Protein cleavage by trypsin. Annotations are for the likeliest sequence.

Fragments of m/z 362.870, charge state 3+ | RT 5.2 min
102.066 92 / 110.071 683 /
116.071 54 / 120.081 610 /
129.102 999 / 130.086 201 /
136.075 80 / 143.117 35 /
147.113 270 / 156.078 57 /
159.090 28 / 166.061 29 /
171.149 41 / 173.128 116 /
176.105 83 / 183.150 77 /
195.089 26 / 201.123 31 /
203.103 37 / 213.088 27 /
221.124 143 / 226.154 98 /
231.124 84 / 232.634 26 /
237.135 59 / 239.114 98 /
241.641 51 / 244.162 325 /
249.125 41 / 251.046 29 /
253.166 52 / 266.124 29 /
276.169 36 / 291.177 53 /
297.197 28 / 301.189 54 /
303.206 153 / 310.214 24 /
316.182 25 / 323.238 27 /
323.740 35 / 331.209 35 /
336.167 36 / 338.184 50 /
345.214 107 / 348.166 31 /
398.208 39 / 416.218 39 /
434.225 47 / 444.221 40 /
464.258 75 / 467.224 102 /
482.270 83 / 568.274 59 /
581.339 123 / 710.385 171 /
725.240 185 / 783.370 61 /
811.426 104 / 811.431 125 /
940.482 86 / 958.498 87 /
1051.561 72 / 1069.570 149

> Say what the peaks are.
147.11 (y1); 244.16 (y2); 345.21 (y3); 482.27 (y4); 241.64 (y4++); 581.34 (y5); 291.18 (y5++); 710.39 (y6); 811.43 (y7); 958.50 (y8); 276.17 (b2); 940.48 (b8); 129.10 (y1-H2O); 130.09 (y1-NH3); 226.15 (y2-H2O); 464.26 (y4-H2O); 232.63 (y4-H2O++); 237.14 (internal VH); 239.11 (internal HT); 249.13 (internal FT); 336.17 (internal HTP); 338.18 (internal VHT); 467.22 (internal TEVH); 110.07 (H immonium); 120.08 (F immonium)

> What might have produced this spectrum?
KFTEVHTPK (99%)

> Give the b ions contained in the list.
b2 and b8.

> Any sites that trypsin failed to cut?
No cut occurred after K1, so the count is 1.

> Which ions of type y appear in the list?
y1, y2, y3, y4, y5, y6, y7 and y8.